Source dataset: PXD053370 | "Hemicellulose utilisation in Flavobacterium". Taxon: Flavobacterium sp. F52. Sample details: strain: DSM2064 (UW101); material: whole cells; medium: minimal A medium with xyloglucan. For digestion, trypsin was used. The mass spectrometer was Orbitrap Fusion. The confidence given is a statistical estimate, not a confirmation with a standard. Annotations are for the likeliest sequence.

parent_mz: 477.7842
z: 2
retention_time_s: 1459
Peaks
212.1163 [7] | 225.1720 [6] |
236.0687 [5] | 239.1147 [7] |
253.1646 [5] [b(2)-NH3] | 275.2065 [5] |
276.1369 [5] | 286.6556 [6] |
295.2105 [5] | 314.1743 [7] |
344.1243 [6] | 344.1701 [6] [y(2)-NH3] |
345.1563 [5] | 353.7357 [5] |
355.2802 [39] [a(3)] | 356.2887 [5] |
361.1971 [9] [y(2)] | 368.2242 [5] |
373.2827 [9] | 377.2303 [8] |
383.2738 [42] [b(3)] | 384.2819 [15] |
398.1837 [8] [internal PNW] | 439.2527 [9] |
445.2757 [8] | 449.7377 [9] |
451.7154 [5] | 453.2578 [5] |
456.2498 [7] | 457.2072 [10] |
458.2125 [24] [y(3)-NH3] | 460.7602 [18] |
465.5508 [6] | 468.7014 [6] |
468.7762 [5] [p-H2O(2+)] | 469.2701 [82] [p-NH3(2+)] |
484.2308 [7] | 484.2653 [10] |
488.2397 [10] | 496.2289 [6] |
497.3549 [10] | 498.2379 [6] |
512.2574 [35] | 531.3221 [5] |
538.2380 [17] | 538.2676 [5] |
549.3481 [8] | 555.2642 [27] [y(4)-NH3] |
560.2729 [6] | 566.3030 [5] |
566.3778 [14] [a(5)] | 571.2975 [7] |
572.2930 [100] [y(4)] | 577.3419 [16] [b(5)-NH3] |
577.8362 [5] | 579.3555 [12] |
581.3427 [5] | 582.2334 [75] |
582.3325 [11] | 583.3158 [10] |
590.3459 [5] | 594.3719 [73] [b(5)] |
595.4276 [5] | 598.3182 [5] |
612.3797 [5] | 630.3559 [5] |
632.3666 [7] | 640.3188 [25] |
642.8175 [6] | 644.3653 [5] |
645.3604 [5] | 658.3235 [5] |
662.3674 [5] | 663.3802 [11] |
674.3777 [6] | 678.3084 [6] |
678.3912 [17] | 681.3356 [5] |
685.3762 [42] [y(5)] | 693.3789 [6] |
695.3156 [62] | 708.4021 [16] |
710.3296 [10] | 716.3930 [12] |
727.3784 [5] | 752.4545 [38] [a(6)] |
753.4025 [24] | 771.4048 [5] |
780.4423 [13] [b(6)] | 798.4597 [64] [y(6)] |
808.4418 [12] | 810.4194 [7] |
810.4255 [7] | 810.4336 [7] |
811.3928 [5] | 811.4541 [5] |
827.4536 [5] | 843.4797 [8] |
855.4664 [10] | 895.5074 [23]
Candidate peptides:
  RLIPNWR | 0.99
Modified residues: none | Calculated mass: 953.5559 Da | Precursor error: -2.2 ppm | Stretches of unproven order: P4-N5